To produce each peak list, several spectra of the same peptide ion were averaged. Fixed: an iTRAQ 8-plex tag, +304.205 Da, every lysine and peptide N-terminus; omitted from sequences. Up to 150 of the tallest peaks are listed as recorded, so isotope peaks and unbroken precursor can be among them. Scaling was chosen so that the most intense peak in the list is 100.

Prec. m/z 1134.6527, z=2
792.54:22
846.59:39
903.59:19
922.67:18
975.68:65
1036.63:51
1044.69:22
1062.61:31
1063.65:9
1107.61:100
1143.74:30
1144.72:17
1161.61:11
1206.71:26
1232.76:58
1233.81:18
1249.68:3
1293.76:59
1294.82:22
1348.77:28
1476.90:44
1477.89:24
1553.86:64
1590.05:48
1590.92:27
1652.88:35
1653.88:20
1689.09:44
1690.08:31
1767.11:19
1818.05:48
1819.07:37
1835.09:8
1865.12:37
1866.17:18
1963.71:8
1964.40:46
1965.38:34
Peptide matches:
#1 VVLVMESVADELVEK (high, 99%)
Backbone bonds with an ion: 12 of 14
Protein: NADP-dependent glyceraldehyde-3-phosphate dehydrogenase (ALDH11A3, Q1WIQ6)
Position in protein: 303-317
Protein's organism: Arabidopsis thaliana
Identified fragments:
y(4)	792.54
y(6)	1036.63
y(7)	1107.61
y(8)	1206.71
y(9)	1293.76
y(11)	1553.86
y(12)	1652.88
y(14)	1865.12
b(5)	846.59
b(6)	975.68
b(7)	1062.61
b(8)	1161.61
b(9)	1232.76
b(11)	1476.90
b(12)	1590.05
b(13)	1689.09
b(14)	1818.05
y(5)-H2O	903.59
b(7)-H2O	1044.69
b(8)-H2O	1143.74
b(7) iso1	1063.65
b(8)-H2O iso1	1144.72
b(9) iso1	1233.81
y(9) iso1	1294.82
b(11) iso1	1477.89
b(12) iso1	1590.92
y(12) iso1	1653.88
b(13) iso1	1690.08
b(14) iso1	1819.07
y(14) iso1	1866.17

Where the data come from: Species of origin: Arabidopsis thaliana. Precursors were fragmented using CID. The fragment scans are low resolution (about ±0.5 m/z).